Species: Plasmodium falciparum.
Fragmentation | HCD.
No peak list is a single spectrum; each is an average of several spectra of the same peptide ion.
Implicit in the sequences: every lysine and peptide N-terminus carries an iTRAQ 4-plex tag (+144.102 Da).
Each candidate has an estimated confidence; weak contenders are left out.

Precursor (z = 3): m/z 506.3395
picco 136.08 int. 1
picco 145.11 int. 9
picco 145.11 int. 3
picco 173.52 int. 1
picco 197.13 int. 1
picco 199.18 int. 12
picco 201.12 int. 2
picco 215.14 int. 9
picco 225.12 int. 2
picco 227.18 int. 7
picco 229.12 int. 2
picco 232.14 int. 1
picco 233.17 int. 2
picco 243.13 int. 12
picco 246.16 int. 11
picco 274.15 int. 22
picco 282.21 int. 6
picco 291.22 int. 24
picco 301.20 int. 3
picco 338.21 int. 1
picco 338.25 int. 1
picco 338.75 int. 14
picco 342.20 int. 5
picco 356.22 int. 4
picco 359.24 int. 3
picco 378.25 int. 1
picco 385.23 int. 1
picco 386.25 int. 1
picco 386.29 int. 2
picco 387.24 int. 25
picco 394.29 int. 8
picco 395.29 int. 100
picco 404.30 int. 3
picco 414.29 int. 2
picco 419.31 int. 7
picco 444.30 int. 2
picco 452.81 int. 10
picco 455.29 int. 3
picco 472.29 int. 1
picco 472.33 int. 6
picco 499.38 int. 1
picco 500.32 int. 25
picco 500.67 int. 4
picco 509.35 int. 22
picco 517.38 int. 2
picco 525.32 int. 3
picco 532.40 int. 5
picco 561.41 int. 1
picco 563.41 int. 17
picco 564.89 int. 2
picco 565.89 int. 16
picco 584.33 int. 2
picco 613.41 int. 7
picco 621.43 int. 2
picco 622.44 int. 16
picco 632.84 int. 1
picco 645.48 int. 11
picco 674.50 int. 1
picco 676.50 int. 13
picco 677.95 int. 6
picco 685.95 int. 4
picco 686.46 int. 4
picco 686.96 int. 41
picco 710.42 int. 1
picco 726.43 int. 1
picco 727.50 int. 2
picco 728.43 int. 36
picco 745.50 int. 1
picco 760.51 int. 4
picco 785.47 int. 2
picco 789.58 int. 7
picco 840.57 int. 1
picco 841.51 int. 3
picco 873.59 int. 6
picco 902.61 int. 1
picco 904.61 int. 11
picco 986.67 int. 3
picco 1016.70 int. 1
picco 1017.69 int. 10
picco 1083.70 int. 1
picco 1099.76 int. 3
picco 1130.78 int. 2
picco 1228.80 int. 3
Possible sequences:
- ELILDILKK (99%)
Modifications: only the fixed ones
Formula: C63[13C]9H129N14[15N]3O17
Calculated monoisotopic mass: 1515.9965 Da
Peak annotations:
y1	291.22
y2	563.41
y2(2+)	282.21
y3	676.50
y3(2+)	338.75
y4	789.58
y4(2+)	395.29
y5	904.61
y5(2+)	452.81
y6	1017.69
y6(2+)	509.35
y7	1130.78
y7(2+)	565.89
y8(2+)	622.44
b1	274.15
b2	387.24
b3	500.32
b4	613.41
b5	728.43
b6	841.51
y5-NH3(2+)	444.30
b5-H2O	710.42
a1	246.16
a2	359.24
a3	472.33
LI-CO internal	199.18
LD-CO internal	201.12
LI internal	227.18
LD internal	229.12
ILD internal	342.20
LK internal	386.29
LILD internal	455.29
ILK internal	499.38
whole tag	145.11